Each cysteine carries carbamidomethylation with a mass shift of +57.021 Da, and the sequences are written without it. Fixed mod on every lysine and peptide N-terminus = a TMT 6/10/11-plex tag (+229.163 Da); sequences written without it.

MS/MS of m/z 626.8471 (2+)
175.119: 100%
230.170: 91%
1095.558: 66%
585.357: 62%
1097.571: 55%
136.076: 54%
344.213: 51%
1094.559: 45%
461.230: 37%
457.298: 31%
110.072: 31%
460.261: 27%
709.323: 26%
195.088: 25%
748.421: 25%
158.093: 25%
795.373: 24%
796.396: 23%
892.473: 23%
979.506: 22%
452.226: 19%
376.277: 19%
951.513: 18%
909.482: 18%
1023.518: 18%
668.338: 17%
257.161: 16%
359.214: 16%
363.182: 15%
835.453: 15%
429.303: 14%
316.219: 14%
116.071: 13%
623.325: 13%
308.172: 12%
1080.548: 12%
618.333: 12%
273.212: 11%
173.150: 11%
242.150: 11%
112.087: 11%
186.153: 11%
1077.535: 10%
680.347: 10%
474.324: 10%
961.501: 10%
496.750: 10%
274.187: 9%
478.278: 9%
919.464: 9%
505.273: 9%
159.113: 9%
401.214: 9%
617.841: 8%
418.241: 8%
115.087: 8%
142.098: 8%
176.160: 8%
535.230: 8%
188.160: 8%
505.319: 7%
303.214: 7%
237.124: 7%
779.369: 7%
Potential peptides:
1. NIQYSGSVR - 0.99
Error: +1.8 ppm | Matched intensity: 53% | Bond coverage: 8 of 8 | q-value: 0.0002 | Protein: Sodium/potassium-transporting ATPase subunit beta-1 (nrv1, Q24046) | Residues: 288-296 | Neutral mass: 1251.680 Da
Ion assignments:
175.119: 100% (y1)
230.170: 91% (tag ion)
1095.558: 66% (?)
585.357: 62% (b3)
1097.571: 55% (?)
136.076: 54% (imm(Y))
344.213: 51% (b1)
1094.559: 45% (?)
461.230: 37% (?)
457.298: 31% (b2)
110.072: 31% (?)
460.261: 27% (?)
709.323: 26% (?)
195.088: 25% (?)
748.421: 25% (b4)
158.093: 25% (y1-NH3)
795.373: 24% (?)
796.396: 23% (y7)
892.473: 23% (b6)
979.506: 22% (b7)
452.226: 19% (?)
376.277: 19% (?)
951.513: 18% (a7)
909.482: 18% (y8)
1023.518: 18% (?)
668.338: 17% (y6)
257.161: 16% (y2-NH3)
359.214: 16% (?)
363.182: 15% (?)
835.453: 15% (b5)
429.303: 14% (a2)
316.219: 14% (a1)
116.071: 13% (?)
623.325: 13% (?)
308.172: 12% (?)
1080.548: 12% (?)
618.333: 12% (precursor-NH3^2)
273.212: 11% (?)
173.150: 11% (?)
242.150: 11% (internal IQ)
112.087: 11% (imm(R-NH3))
186.153: 11% (?)
1077.535: 10% (?)
680.347: 10% (?)
474.324: 10% (?)
961.501: 10% (b7-H2O)
496.750: 10% (?)
274.187: 9% (y2)
478.278: 9% (?)
919.464: 9% (?)
505.273: 9% (y5)
159.113: 9% (?)
401.214: 9% (y4-NH3)
617.841: 8% (precursor-H2O^2)
418.241: 8% (y4)
115.087: 8% (?)
142.098: 8% (?)
176.160: 8% (?)
535.230: 8% (?)
188.160: 8% (?)
505.319: 7% (?)
303.214: 7% (?)
237.124: 7% (?)
779.369: 7% (y7-NH3)

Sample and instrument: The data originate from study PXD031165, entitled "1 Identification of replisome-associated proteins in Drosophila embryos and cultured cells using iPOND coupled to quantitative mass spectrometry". Organism: Drosophila melanogaster. Recorded for this sample: extract: iPOND streptavidin pull-down of EdU-labelled nascent chromatin; multiplexed conditions: EdU pulse and thymidine chase replicates. Enzymatic digestion was performed using trypsin. Fragmentation used: HCD.